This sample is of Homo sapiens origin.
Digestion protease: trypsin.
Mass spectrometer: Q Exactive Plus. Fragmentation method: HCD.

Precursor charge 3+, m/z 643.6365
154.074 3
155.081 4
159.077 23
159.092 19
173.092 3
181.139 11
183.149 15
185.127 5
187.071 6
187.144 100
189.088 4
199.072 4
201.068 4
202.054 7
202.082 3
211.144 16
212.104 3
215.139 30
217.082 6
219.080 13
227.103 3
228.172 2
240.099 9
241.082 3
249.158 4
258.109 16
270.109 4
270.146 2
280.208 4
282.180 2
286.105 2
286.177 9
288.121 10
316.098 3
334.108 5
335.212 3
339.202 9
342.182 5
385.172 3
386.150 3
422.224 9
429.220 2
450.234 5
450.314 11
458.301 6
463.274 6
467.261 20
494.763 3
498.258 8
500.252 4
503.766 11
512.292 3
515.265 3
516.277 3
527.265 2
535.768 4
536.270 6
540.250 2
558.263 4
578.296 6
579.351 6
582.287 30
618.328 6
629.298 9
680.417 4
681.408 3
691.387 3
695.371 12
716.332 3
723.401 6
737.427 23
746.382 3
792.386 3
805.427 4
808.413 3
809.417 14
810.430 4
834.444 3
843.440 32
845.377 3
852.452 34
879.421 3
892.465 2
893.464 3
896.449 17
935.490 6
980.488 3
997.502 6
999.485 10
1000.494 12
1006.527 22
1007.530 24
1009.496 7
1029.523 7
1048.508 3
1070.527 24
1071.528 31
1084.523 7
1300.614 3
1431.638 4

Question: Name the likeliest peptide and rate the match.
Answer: TGEPLMSESTSNIDQGPR[Label:13C(6)15N(4)]
Estimated confidence: firm

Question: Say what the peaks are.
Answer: 159.077 (b2), 185.127 (y1), 270.109 (b3-18), 282.180 (y2), 288.121 (b3), 339.202 (y3), 385.172 (b4), 429.220 (int. PLMS), 450.234 (y4-17), 467.261 (y4), 498.258 (b5), 558.263 (int. PLMSE), 582.287 (y5), 629.298 (b6), 695.371 (y6), 716.332 (b7), 792.386 (y7-17), 809.417 (y7), 845.377 (b8), 879.421 (y8-17), 896.449 (y8), 997.502 (y9), 1084.523 (y10), 1300.614 (y12), 1431.638 (y13)